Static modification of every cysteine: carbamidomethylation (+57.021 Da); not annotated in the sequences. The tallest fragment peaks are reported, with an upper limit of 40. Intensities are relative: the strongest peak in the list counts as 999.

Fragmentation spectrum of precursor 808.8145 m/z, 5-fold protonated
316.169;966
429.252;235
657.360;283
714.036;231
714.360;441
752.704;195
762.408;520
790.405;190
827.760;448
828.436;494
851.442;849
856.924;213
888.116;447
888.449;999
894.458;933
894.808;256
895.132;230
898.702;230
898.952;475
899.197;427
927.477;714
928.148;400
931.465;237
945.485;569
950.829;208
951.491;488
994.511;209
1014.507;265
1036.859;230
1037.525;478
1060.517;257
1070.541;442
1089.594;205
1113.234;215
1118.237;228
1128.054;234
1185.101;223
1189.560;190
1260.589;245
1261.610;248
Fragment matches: 316.169: b3 | 429.252: b4 | 714.036: y18^3 | 762.408: y13^2 | 827.760: y21^3 | 851.442: y22^3 | 888.449: y15^2 | 931.465: b9 | 950.829: y25^3 | 1036.859: y27^3 | 1060.517: b10 | 1070.541: y18^2 | 1128.054: y19^2 | 1189.560: b11 | 1260.589: b12
Top hit: MALIQMGSVEEAVQALIDLHNHDLGENHHLRVSFSK via the M+1 peak
ID confidence: highly likely, 90%
Modified residues: none
Calculated mass: 4038.0204 Da
Intensity explained: 41%
Backbone bonds with an ion: 12 of 35
Order taken from the database: M1-L3, Q5-V9, V13-Q14, L19-N21, H22-D23, L24-K36

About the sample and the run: Biological source: Homo sapiens. Recorded for this sample: strain: U2OS; treatment: untreated; time: 0 h; extract: His10-SUMO-2 conjugate purification (denaturing). Protease for the digest: trypsin. Fragmentation technique: HCD.